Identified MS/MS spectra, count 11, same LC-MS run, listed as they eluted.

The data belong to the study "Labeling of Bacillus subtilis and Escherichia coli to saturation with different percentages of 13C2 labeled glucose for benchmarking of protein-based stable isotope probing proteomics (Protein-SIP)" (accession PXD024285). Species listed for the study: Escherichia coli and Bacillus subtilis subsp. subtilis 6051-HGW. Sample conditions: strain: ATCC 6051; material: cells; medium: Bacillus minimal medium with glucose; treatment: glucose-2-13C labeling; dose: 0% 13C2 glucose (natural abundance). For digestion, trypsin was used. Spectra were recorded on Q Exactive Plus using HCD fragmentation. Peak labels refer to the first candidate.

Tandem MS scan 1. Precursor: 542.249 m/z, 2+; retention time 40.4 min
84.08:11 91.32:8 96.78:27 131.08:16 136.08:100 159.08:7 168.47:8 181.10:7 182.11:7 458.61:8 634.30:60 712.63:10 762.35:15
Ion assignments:
634.30,y5
762.35,y6 +Q
159.08,b2 +SA
131.08,a2
136.08,immonium Y
ID: SAYQAMQER
How sure: strong, 90%
Bond coverage: 3 of 8
Precursor neutral mass: 1082.483 Da

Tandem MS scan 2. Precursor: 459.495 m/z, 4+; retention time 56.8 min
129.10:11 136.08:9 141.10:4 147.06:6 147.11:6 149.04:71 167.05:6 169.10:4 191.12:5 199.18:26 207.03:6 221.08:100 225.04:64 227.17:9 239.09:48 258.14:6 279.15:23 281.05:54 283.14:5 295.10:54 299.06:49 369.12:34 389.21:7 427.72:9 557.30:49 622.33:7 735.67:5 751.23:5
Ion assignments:
147.11,y1 +K
389.21,y3 +NQ
557.30,y5 +PA
279.15,y5 2+
227.17,b2 +LL
129.10,y1-H2O
258.14,y2-NH3
199.18,a2
136.08,immonium Y
ID: LLDGTYKVDTATPANQK
How sure: strong, 90%
Bond coverage: 4 of 16
Precursor neutral mass: 1833.951 Da

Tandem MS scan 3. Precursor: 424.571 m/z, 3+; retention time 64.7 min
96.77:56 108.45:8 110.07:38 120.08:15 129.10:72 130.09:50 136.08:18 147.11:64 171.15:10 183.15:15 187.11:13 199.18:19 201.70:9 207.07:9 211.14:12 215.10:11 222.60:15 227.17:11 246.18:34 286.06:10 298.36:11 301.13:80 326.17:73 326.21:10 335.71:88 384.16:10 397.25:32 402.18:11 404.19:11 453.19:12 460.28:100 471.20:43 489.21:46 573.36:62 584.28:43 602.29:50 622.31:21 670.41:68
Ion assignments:
147.11,y1 +K
246.18,y2 +V
460.28,y4 +DV
573.36,y5 +L
670.41,y6 +P
335.71,y6 2+
301.13,b2 +YH
402.18,b3 +T
489.21,b4 +S
602.29,b5 +L
129.10,y1-H2O
130.09,y1-NH3
384.16,b3-H2O
471.20,b4-H2O
584.28,b5-H2O
183.15,internal LP-CO
187.11,internal DV-CO
211.14,internal LP
215.10,internal DV
326.17,internal PLD
110.07,immonium H
136.08,immonium Y
ID: YHTSLPLDVVK
How sure: very strong, 99%
Bond coverage: 8 of 10
Precursor neutral mass: 1270.691 Da

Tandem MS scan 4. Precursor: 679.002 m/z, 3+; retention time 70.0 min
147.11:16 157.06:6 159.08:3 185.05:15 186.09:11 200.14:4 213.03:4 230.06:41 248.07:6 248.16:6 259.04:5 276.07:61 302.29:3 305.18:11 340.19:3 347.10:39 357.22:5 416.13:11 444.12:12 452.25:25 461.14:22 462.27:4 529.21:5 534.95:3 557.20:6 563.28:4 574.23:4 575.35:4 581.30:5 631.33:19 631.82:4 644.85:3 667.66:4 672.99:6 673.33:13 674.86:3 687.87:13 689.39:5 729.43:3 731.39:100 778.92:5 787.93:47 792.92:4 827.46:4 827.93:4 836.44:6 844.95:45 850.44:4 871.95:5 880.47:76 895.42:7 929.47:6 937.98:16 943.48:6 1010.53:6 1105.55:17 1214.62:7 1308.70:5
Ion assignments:
147.11,y1 +K
248.16,y2 +T
305.18,y3 +G
452.25,y4 +F
581.30,y5 +E
895.42,y8 +GQE
1105.55,y10 +PI
631.33,y11 2+ +R
687.87,y12 2+ +L
731.39,y13 2+ +S
787.93,y14 2+ +I
844.95,y15 2+ +N
880.47,y16 2+ +A
937.98,y17 2+ +D
276.07,b2 +C(+57.02)D
347.10,b3 +A
461.14,b4 +N
574.23,b5 +I
563.28,y5-H2O
778.92,y14-H2O 2+
836.44,y15-NH3 2+
871.95,y16-NH3 2+
929.47,y17-NH3 2+
444.12,b4-NH3
557.20,b5-NH3
248.07,a2
672.99,precursor-H2O 3+
673.33,precursor-NH3 3+
159.08,internal GT
186.09,internal AN
357.22,internal SLR
ID: C(+57.02)DANISLRPIGQEEFGTK
How sure: very strong, 99%
Bond coverage: 14 of 17
Precursor neutral mass: 2033.984 Da

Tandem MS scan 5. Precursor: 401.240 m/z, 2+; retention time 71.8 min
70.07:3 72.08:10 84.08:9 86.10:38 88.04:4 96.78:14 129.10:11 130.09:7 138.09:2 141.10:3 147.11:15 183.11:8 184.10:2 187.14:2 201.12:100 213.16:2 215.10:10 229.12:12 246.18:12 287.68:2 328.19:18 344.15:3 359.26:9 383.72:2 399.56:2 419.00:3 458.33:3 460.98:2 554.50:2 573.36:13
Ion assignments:
147.11,y1 +K
246.18,y2 +V
359.26,y3 +L
458.33,y4 +V
573.36,y5 +D
229.12,b2 +DL
344.15,b3 +D
129.10,y1-H2O
130.09,y1-NH3
88.04,a1
201.12,a2
213.16,internal VL
215.10,internal DV
328.19,internal LDV
72.08,immonium V
84.08,immonium K-NH3
86.10,immonium L/I
ID: DLDVLVK
How sure: strong, 95%
Bond coverage: 5 of 6
Precursor neutral mass: 800.465 Da

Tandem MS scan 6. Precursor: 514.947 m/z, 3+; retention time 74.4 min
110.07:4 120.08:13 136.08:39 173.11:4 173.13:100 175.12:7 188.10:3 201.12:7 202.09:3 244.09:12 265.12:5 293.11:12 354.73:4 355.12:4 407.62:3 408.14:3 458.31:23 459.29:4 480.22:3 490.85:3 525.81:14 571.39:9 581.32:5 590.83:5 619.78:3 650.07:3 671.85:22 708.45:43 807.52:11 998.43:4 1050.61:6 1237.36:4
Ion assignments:
175.12,y1 +R
458.31,y4 +GII
571.39,y5 +I
708.45,y6 +H
354.73,y6 2+
807.52,y7 +V
1050.61,y9 +DQ
525.81,y9 2+
671.85,y11 2+ +YE
201.12,b2 +SL
581.32,y10-H2O 2+
173.13,a2
244.09,internal DQ
265.12,internal YE-CO
293.11,internal YE
408.14,internal YED
480.22,internal DQVH
110.07,immonium H
136.08,immonium Y
ID: SLYEDQVHIGIIR
How sure: very strong, 99%
Bond coverage: 7 of 12
Precursor neutral mass: 1541.819 Da

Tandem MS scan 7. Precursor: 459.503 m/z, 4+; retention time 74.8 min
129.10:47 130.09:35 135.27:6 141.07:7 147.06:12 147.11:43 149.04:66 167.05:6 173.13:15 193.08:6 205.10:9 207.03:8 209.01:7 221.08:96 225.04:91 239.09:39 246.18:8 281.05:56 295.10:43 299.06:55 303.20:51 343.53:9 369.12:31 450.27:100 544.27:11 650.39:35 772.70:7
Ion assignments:
147.11,y1 +K
246.18,y2 +V
303.20,y3 +G
450.27,y4 +F
650.39,y6 +SI
544.27,b5
129.10,y1-H2O
130.09,y1-NH3
ID: ANKTEVKDAVESIFGVK
How sure: strong, 90%
Bond coverage: 6 of 16
Precursor neutral mass: 1833.983 Da

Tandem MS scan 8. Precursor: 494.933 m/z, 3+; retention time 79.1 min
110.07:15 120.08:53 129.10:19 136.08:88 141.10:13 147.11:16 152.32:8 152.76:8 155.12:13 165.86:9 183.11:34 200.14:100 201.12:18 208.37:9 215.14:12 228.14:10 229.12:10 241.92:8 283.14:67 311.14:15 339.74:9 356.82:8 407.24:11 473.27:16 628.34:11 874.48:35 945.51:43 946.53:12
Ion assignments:
147.11,y1 +K
874.48,y7
945.51,y8 +A
473.27,y8 2+
628.34,y10 2+ +YF
228.14,b2 +NI
129.10,y1-H2O
200.14,a2
201.12,internal DI-CO
229.12,internal DI
283.14,internal YF-CO
311.14,internal YF
120.08,immonium F
136.08,immonium Y
ID: NIYFADIEKLEK
How sure: strong, 90%
Bond coverage: 4 of 11
Precursor neutral mass: 1481.777 Da

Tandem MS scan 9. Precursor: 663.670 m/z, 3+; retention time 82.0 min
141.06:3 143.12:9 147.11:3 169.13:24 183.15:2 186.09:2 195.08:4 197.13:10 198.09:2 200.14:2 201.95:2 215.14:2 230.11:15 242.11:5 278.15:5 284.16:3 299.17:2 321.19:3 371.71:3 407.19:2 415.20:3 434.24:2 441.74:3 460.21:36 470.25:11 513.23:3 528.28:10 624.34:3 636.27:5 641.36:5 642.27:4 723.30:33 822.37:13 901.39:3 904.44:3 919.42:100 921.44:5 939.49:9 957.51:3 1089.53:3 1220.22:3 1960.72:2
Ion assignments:
147.11,y1 +K
278.15,y2 +M
407.19,y3 +E
636.27,y5 +ND
723.30,y6 +S
822.37,y7 +V
919.42,y8 +P
460.21,y8 2+
1089.53,y10 +GL
230.11,b2 +TQ
415.20,b4 +AN
528.28,b5 +I
641.36,b6 +L
624.34,b6-NH3
939.49,b10-H2O
169.13,internal PV-CO
186.09,internal AN
197.13,internal PV
215.14,internal LT
284.16,internal PVS
299.17,internal ANI
513.23,internal PVSND
642.27,internal PVSNDE
ID: TQANILTGTGLPVSNDEMK
How sure: very strong, 99%
Bond coverage: 12 of 18
Precursor neutral mass: 1987.988 Da

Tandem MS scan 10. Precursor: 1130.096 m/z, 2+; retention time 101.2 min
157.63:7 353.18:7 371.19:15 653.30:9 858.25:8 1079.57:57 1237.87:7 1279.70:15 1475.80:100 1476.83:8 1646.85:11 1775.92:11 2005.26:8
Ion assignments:
1079.57,y9
1279.70,y11 +TV
1475.80,y13 +PV
1646.85,y15 +GN
1775.92,y16 +E
371.19,b3 +IEQ
353.18,b3-H2O
ID: IEQIEGNPVTVGEIDITLYR
How sure: strong, 90%
Bond coverage: 6 of 19
Precursor neutral mass: 2258.177 Da

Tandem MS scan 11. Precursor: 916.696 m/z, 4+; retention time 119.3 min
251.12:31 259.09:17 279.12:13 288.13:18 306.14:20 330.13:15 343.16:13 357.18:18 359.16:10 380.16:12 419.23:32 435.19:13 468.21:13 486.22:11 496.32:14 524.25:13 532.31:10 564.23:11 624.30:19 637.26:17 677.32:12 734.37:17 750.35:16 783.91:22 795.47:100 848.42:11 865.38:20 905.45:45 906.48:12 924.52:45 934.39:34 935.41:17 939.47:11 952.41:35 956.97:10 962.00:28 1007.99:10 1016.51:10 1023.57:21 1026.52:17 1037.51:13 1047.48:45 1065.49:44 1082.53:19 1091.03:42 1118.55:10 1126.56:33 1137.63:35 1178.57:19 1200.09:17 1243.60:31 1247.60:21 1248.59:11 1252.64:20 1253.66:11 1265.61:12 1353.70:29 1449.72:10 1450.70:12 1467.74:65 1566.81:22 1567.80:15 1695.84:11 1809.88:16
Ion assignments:
496.32,y4
795.47,y7 +PTT
924.52,y8 +E
1023.57,y9 +V
1137.63,y10 +N
1252.64,y11 +D
1353.70,y12 +T
1467.74,y13 +N
734.37,y13 2+
1566.81,y14 +V
783.91,y14 2+
1695.84,y15 +E
848.42,y15 2+
1809.88,y16 +N
905.45,y16 2+
962.00,y17 2+ +L
1026.52,y18 2+ +E
1091.03,y19 2+ +E
1126.56,y20 2+ +A
1200.09,y21 2+ +F
1243.60,y22 2+ +S
279.12,b2 +MF
380.16,b3 +T
637.26,b5 +EQ
750.35,b6 +L
865.38,b7 +D
952.41,b8 +S
1065.49,b9 +I
1178.57,b10 +I
1265.61,b11 +S
1449.72,y13-H2O
1450.70,y13-NH3
1082.53,y19-NH3 2+
934.39,b8-H2O
1047.48,b9-H2O
1247.60,b11-H2O
1248.59,b11-NH3
251.12,a2
259.09,internal EE
288.13,internal SFA-H2O
306.14,internal SFA
330.13,internal AEE
343.16,internal NEV
357.18,internal QLD
359.16,internal TEQ
419.23,internal ISFA
435.19,internal SFAE
486.22,internal EQLD
ID: MFTEQLDSIISFAEELNEVNTDNVEPTTHVLK
How sure: very strong, 99%
Bond coverage: 24 of 31
Precursor neutral mass: 3662.755 Da